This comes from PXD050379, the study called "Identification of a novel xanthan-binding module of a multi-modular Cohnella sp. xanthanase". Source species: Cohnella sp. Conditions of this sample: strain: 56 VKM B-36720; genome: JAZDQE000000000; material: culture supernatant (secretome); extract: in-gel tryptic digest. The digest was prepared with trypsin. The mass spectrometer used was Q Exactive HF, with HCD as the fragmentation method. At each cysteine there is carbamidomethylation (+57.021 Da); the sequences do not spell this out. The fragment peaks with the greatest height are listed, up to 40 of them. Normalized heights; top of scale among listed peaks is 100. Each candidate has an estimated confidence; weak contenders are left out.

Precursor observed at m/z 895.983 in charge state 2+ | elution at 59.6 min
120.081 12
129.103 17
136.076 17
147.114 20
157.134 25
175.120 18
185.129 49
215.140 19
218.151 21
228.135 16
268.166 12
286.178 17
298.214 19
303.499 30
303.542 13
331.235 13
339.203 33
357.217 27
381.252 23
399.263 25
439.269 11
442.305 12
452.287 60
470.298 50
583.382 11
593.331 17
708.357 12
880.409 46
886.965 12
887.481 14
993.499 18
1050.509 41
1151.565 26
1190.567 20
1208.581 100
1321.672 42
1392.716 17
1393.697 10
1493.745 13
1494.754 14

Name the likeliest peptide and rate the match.
AIITALGTGIGDDFDIAK
Match confidence: near certain, 99%

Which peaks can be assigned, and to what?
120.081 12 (F immonium)
129.103 17 (y1-H2O)
136.076 17 (unknown)
147.114 20 (y1)
157.134 25 (a2)
175.120 18 (unknown)
185.129 49 (b2)
215.140 19 (int. IT)
218.151 21 (y2)
228.135 16 (int. GIG)
268.166 12 (int. ITA-H2O)
286.178 17 (int. ITA)
298.214 19 (b3)
303.499 30 (unknown)
303.542 13 (unknown)
331.235 13 (y3)
339.203 33 (unknown)
357.217 27 (unknown)
381.252 23 (b4-H2O)
399.263 25 (b4)
439.269 11 (unknown)
442.305 12 (a5)
452.287 60 (b5-H2O)
470.298 50 (b5)
583.382 11 (b6)
593.331 17 (y5)
708.357 12 (y6)
880.409 46 (y8)
886.965 12 (unknown)
887.481 14 (precursor-NH3^2)
993.499 18 (y9)
1050.509 41 (y10)
1151.565 26 (y11)
1190.567 20 (y12-H2O)
1208.581 100 (y12)
1321.672 42 (y13)
1392.716 17 (y14)
1393.697 10 (unknown)
1493.745 13 (y15)
1494.754 14 (y15 iso1)

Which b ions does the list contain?
b2, b3, b4, b5 and b6.